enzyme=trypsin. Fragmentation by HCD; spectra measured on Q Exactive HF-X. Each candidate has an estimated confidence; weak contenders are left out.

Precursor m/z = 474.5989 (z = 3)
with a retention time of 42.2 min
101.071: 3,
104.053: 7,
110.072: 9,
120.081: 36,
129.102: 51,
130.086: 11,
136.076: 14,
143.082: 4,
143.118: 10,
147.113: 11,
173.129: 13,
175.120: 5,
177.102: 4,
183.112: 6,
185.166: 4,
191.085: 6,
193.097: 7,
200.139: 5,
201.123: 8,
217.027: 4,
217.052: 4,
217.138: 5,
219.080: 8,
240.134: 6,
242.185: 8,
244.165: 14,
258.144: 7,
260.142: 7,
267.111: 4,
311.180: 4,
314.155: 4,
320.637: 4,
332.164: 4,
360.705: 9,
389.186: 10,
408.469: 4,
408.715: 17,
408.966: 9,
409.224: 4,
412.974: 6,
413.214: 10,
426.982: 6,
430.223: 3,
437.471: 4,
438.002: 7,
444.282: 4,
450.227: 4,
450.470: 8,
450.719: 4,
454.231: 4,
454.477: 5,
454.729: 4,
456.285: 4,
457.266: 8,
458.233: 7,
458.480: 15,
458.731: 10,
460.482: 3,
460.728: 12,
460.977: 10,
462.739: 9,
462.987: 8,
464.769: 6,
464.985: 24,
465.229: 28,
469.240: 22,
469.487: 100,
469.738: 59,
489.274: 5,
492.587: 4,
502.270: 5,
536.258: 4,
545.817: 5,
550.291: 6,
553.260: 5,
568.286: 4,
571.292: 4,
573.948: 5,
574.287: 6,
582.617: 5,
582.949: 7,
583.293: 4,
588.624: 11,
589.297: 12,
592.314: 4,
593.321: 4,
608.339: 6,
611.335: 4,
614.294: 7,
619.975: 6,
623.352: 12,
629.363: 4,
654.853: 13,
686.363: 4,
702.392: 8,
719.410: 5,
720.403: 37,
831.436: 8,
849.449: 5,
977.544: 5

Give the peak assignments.
147.11: y1 +K; 413.21: y3 +HE; 623.35: y5 +PL; 720.40: y6 +P; 360.71: y6++; 849.45: y7 +E; 977.54: y8 +K; 489.27: y8++; 545.82: y9++ +L; 611.34: y10++ +M; 654.85: y11++ +S; 201.12: b2 +LS; 332.16: b3 +M; 702.39: b6 +LKE; 129.10: y1-H2O; 130.09: y1-NH3; 258.14: y2-H2O; 831.44: y7-H2O; 183.11: b2-H2O; 314.16: b3-H2O; 173.13: a2; 502.27: MLKE internal; 104.05: Imm-M; 110.07: Imm-H

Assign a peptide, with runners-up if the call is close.
LSMLKEPPLHEK
Confidence: 0.99

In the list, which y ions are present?
y1, y3, y5, y6, y7, y8, y9, y10 and y11.

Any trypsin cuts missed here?
1 skipped, after K5.

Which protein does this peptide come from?
E3 ubiquitin-protein ligase MYCBP2 (Mycbp2, Q7TPH6), residues 3193 to 3204.